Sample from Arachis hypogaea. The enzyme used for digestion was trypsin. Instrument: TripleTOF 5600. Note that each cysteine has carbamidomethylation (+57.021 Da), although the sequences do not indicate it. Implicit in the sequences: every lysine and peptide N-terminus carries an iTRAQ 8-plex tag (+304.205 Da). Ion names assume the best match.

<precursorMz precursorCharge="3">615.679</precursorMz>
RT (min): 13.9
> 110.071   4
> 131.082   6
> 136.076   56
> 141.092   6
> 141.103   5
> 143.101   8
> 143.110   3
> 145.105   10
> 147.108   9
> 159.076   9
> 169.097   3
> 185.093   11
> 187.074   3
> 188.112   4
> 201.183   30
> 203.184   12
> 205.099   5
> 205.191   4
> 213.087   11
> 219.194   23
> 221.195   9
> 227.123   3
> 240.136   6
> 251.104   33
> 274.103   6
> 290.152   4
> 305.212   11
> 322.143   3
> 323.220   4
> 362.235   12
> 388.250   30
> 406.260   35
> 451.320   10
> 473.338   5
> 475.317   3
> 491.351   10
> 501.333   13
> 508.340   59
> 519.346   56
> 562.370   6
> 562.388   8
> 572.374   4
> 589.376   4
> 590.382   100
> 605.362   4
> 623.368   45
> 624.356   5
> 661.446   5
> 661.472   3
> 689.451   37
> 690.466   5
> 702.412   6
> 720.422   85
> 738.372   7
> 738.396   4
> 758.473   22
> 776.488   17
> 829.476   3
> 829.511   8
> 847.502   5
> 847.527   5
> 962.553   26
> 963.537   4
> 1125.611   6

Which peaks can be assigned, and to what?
{"131.082": "internal-SA-28", "136.076": "immonium Y", "159.076": "internal-SA", "185.093": "internal-PD-28", "187.074": "internal-AN(deam)", "213.087": "internal-PD", "274.103": "internal-SAN(deam)", "305.212": "tag ion", "406.260": "b1", "451.320": "y1", "491.351": "a2", "501.333": "b2-18", "508.340": "y2", "519.346": "b2", "562.388": "a3", "572.374": "b3-18", "590.382": "b3", "605.362": "y3-18", "623.368": "y3", "689.451": "b4", "702.412": "y4-18", "720.422": "y4", "758.473": "b5-18", "776.488": "b5", "829.511": "b6-18", "847.527": "b6", "962.553": "b7", "1125.611": "b8"}

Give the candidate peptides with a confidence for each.
* TLAVSAN(deam)YPDGK | 0.99

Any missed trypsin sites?
No site was missed.